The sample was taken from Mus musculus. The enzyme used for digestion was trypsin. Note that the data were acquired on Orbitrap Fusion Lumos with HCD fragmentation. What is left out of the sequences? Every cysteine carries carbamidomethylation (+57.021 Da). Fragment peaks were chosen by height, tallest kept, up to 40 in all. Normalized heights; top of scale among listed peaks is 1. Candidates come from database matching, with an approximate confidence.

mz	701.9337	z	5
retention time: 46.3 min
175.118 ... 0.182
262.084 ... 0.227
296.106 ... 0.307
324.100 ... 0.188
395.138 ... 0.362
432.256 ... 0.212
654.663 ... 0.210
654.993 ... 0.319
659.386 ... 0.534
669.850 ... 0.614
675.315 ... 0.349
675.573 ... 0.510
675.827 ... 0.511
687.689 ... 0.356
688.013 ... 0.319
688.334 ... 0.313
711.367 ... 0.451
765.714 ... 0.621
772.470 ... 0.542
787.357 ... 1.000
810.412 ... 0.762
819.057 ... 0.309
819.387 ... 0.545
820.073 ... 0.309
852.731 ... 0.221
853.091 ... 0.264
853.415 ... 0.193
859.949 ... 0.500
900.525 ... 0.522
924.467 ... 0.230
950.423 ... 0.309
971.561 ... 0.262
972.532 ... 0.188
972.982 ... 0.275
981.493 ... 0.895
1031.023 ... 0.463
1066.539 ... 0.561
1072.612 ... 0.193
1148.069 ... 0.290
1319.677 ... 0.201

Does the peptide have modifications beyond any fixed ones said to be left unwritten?
No, nothing to report.

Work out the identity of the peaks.
175.118 y1 +R; 432.256 y3 +KE; 659.386 y5 +NI; 772.470 y6 +L; 900.525 y7 +Q; 971.561 y8 +A; 1072.612 y9 +T; 1319.677 y11 +SC; 810.412 y14++ +GKD; 859.949 y15++ +V; 924.467 y16++ +E; 981.493 y17++ +N; 654.663 y17+++; 1031.023 y18++ +V; 687.689 y18+++; 1066.539 y19++ +A; 711.367 y19+++; 1148.069 y20++ +Y; 765.714 y20+++; 819.057 y21+++ +C; 852.731 y22+++ +T; 787.357 b8; 950.423 b9 +Y; 972.982 y17-NH3++; 262.084 int. TC; 296.106 int. CY-CO; 324.100 int. CY; 395.138 int. CYA; 654.993 y17+++ 13C; 819.387 y21+++ 13C

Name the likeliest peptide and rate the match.
VDKGDSGQYTCYAVNEVGKDSCTAQLNIKER (99%)

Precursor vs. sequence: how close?
Error in ppm: +2.0 (calculated m/z 701.9323).

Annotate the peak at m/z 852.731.
m/z 852.731: y22+++, the last 22 residues (TCYAVNEVGKDSCTAQLNIKER), charge 3+.